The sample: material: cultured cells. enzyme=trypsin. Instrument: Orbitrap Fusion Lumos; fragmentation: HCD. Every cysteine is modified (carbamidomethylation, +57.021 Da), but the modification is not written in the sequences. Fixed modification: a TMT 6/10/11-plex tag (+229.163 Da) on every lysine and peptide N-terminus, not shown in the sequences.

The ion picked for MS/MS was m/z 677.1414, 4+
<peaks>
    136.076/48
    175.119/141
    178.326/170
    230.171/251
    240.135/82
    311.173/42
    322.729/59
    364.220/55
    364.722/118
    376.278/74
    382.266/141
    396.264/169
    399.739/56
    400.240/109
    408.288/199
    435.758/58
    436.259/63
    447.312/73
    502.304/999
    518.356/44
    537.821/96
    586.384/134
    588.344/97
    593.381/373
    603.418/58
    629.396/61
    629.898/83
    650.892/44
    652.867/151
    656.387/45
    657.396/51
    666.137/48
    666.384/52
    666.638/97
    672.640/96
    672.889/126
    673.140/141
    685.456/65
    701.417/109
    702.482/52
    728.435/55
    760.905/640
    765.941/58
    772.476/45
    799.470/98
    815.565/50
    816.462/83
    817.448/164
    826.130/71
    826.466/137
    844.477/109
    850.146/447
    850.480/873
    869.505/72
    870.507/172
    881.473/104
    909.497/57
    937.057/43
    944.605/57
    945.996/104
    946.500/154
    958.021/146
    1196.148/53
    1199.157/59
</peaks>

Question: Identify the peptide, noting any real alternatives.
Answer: GKFPDATETDLQELVAKR, probability 99%

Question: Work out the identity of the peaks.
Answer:
m/z 175.119: y1
m/z 603.418: y3
m/z 702.482: y4
m/z 815.565: y5
m/z 408.288: y5^2
m/z 944.605: y6
m/z 593.381: y8^2
m/z 650.892: y9^2
m/z 701.417: y10^2
m/z 765.941: y11^2
m/z 816.462: y12^2
m/z 909.497: y14^2
m/z 958.021: y15^2
m/z 322.729: b2^2
m/z 396.264: b3^2
m/z 502.304: b5^2
m/z 537.821: b6^2
m/z 588.344: b7^2
m/z 652.867: b8^2
m/z 760.905: b10^2
m/z 817.448: b11^2
m/z 881.473: b12^2
m/z 945.996: b13^2
m/z 844.477: b17^3
m/z 586.384: y3-NH3
m/z 685.456: y4-NH3
m/z 672.640: p-H2O^4
m/z 672.889: p-NH3^4
m/z 230.171: intact tag
m/z 673.140: p-NH3^4+i
m/z 946.500: b13^2+i

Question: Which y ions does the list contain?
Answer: y1, y3, y4, y5, y6, y8, y9, y10, y11, y12, y14 and y15.